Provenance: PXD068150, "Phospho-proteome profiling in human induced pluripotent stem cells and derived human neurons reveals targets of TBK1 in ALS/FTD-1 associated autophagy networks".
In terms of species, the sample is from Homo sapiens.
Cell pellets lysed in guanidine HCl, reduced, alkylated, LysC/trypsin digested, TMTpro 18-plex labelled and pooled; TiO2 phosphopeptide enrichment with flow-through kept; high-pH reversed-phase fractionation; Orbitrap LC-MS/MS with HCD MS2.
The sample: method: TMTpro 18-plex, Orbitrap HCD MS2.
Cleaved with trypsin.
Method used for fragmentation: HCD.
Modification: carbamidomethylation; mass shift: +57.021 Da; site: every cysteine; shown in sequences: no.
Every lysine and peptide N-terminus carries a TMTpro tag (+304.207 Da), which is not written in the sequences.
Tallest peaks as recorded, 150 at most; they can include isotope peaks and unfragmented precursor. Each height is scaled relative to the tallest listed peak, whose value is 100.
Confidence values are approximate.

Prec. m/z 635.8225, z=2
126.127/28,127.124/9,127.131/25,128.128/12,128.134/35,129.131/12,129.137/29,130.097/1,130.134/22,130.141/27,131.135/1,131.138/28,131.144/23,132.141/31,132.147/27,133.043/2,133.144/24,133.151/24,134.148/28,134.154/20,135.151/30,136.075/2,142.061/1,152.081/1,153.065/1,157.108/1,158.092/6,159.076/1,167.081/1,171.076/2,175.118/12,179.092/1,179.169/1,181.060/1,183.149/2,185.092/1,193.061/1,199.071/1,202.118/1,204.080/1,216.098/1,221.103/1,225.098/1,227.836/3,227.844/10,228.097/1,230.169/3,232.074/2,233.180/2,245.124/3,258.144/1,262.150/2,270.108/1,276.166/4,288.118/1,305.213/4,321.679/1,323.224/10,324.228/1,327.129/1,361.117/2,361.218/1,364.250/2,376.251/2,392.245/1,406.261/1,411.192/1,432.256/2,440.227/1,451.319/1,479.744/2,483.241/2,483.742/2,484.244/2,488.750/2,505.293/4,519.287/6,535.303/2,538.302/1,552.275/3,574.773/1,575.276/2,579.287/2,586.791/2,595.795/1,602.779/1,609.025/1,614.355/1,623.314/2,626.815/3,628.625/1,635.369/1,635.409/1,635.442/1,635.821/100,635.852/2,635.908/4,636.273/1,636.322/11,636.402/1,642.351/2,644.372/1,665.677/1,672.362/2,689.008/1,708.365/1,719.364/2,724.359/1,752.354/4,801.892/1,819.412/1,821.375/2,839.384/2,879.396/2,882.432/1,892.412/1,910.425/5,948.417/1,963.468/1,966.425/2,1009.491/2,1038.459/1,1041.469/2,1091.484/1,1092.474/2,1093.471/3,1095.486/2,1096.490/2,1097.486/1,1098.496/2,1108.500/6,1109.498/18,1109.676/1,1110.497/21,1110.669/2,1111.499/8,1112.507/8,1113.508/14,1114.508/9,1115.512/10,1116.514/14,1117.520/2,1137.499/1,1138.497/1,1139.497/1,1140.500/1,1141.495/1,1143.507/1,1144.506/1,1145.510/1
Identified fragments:
ion	m/z
y1	175.118
y2	262.150
y3	361.218
y4	432.256
y5	519.287
y7	719.364
y8	879.396
b1	392.245
b2	552.275
b3	623.314
b4	752.354
b5	839.384
b6	910.425
b7	1009.491
y1-H2O	157.108
y1-NH3	158.092
y2-NH3	245.124
b5-H2O	821.375
b6-H2O	892.412
a1	364.250
a4	724.359
a6	882.432
precursor-H2O^2	626.815
precursor^2	635.821
internal-SAV	258.144
internal-AES-H2O	270.108
internal-AES	288.118
internal-CAE	361.117
Imm-C(cam)	133.043
tag ion	305.213
reporter ion	126.127
reporter ion	127.124
reporter ion	127.131
reporter ion	128.128
reporter ion	128.134
reporter ion	129.131
reporter ion	129.137
reporter ion	130.134
reporter ion	130.141
reporter ion	131.135
reporter ion	131.138
reporter ion	131.144
reporter ion	132.141
reporter ion	132.147
reporter ion	133.144
reporter ion	133.151
reporter ion	134.148
reporter ion	134.154
reporter ion	135.151
Match: SCAESAVSR (0.99)
PTMs: only the fixed ones
Theoretical neutral mass: 1269.6308 Da
Mass error: -0.3 ppm
Share of listed intensity explained: 70%
Cleavages seen: 8 of 8
Source protein: Protein-lysine N-methyltransferase SMYD4 (SMYD4, Q8IYR2)
Organism: Homo sapiens